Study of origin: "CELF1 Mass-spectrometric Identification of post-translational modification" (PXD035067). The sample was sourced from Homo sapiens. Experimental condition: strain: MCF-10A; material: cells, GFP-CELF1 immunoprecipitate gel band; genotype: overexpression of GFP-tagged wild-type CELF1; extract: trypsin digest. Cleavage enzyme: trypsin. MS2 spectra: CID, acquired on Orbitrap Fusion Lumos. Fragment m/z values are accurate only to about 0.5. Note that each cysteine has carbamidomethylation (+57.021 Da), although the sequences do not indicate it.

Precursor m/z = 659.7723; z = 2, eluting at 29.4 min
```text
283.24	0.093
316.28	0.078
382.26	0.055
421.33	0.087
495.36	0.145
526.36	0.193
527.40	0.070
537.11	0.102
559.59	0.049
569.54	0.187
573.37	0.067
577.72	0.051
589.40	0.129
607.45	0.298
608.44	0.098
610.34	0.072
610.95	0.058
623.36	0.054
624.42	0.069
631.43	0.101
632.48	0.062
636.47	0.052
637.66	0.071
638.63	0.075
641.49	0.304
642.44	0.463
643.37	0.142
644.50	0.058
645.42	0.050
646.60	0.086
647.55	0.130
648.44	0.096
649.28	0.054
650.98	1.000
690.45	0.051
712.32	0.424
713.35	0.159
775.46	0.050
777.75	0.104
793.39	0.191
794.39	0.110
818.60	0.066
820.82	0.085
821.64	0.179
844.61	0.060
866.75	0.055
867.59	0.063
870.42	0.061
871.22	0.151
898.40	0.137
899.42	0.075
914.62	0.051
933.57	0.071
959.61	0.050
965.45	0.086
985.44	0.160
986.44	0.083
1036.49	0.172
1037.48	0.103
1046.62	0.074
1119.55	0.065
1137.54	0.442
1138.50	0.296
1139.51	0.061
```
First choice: FSVSGEGEGDATY 99%
PTMs: none | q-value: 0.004 | Protein match: Green fluorescent protein (GFP, P42212) | Specificity: one end was not made by the enzyme | Order taken from the database: F1-V3, G5-E6, G7-E8, G9-D10
Marked peaks:
| m/z | ion |
|---|---|
| 283.24 | y2+ +TY |
| 526.36 | y5+ +GDA |
| 712.32 | y7+ +GE |
| 898.40 | y9+ +GE |
| 985.44 | y10+ +S |
| 421.33 | b4+ |
| 607.45 | b6+ +GE |
| 793.39 | b8+ +GE |
| 965.45 | b10+ +GD |
| 1036.49 | b11+ +A |
| 1137.54 | b12+ +T |
| 316.28 | b3-H2O+ |
| 589.40 | b6-H2O+ |
| 775.46 | b8-H2O+ |
| 1119.55 | b12-H2O+ |
| 650.98 | precursor-H2O++ |
| 527.40 | y5+ isotope |
| 608.44 | b6+ isotope |
| 713.35 | y7+ isotope |
| 794.39 | b8+ isotope |
| 899.42 | y9+ isotope |
| 986.44 | y10+ isotope |
| 1037.48 | b11+ isotope |
| 1138.50 | b12+ isotope |